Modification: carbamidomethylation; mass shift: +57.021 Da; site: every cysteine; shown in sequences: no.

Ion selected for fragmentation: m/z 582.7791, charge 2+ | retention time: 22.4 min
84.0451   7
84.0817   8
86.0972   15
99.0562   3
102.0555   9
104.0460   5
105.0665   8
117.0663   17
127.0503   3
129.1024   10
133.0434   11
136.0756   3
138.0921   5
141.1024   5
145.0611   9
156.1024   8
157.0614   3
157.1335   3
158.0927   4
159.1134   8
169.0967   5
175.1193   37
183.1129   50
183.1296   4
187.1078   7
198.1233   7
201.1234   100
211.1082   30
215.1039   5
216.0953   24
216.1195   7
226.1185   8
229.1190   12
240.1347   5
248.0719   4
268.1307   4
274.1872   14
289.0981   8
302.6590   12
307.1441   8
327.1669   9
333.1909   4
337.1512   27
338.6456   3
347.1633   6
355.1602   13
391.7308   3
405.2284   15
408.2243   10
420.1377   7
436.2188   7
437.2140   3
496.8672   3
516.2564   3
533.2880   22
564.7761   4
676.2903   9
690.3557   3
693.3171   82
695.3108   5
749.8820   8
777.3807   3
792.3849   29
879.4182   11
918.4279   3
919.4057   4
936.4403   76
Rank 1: EVGSVCQMVR
Probability: 0.99
Monoisotopic mass: 1163.5427 Da
Precursor mass error: +0.8 ppm
Intensity explained: 65%
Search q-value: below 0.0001
Labelled peaks:
84.0451 → imm E-H2O
102.0555 → a1
117.0663 → internal-GS-CO
127.0503 → internal-GS-H2O
133.0434 → imm C(cam)
145.0611 → internal-GS
158.0927 → y1-NH3
159.1134 → internal-SV-CO
169.0967 → internal-SV-H2O
175.1193 → y1
187.1078 → internal-SV
201.1234 → a2
211.1082 → b2-H2O
229.1190 → b2
268.1307 → b3-H2O
274.1872 → y2
289.0981 → internal-CQ
338.6456 → y5-NH3++
347.1633 → y5++
355.1602 → b4-H2O
405.2284 → y3
420.1377 → internal-CQM
516.2564 → y4-NH3
533.2880 → y4
676.2903 → y5-NH3
693.3171 → y5
792.3849 → y6
879.4182 → y7
918.4279 → y8-H2O
919.4057 → y8-NH3
936.4403 → y8

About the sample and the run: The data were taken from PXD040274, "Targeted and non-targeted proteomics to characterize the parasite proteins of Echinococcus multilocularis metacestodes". The sample was obtained from Echinococcus multilocularis. Sample conditions: material: metacestode vesicle tissue; method: nanoLC C18, Q Exactive, data-dependent label-free. The proteins were cleaved with trypsin. The fragmentation method was HCD.